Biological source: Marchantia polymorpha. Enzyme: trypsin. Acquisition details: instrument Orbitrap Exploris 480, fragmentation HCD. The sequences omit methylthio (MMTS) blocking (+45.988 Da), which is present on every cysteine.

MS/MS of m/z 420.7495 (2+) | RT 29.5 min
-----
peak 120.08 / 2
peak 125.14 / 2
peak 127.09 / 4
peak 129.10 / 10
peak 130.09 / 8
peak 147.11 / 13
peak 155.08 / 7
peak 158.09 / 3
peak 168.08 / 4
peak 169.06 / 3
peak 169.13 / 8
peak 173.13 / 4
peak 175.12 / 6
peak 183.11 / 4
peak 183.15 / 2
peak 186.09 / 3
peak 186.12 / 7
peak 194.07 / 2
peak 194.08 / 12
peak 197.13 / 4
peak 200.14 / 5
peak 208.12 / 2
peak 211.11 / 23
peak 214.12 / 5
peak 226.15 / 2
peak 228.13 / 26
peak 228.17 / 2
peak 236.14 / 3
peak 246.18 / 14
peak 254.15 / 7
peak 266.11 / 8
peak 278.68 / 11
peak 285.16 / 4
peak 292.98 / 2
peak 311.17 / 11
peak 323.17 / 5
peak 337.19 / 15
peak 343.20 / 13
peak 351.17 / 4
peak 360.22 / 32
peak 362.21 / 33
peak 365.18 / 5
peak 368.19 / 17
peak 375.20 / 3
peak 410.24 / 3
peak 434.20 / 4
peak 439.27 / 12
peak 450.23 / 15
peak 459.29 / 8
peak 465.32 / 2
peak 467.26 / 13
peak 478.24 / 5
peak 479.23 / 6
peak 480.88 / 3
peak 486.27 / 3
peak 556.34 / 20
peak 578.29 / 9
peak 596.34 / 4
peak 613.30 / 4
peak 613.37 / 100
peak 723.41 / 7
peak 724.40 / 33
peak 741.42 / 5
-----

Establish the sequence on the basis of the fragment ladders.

For precursor m/z 420.7495 and charge 2+: neutral mass 839.484 Da.

y ladder from the C-terminus, baseline water + proton = 19.018:
y1 147.11: +128.09 = K
y2 246.18: +99.07 = V
y3 360.22: +114.04 = N
y4 459.29: +99.07 = V
y5 556.34: +97.05 = P
y6 613.37: +57.03 = G
y7 741.42: +128.05 = Q
Last y -> MH+ (whole peptide): 99.07 = V

The b-ion series, read from the N-terminus, with a start of 1.007 (one proton):
b2 228.13: +227.12 = a gap, perhaps A + R, or L/I + N, or Q + V
b3 285.16: +57.03 = G

Peptide match VQGPVNVK; calc. mass 839.487 Da.

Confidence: almost certain
Identified fragments: y6 (613.37), y7-NH3 (724.40), y3 (360.22), b2 (228.13), b2-NH3 (211.11), y5 (556.34), internal-GPVN (368.19), y2 (246.18), y3-NH3 (343.20), y1 (147.11), internal-PVN (311.17), y5^2 (278.68), y1-H2O (129.10), b6-NH3 (578.29), y1-NH3 (130.09), y4 (459.29), internal-PV-CO (169.13), internal-GP (155.08), internal-VN-CO (186.12), internal-GPV (254.15), a2 (200.14), internal-VN (214.12), y7 (741.42), b4-NH3 (365.18), internal-GP-CO (127.09), internal-PV (197.13), y6-NH3 (596.34), b3 (285.16), internal-PVNV (410.24), internal-QG (186.09), internal-QG-CO (158.09), y2-H2O (228.17)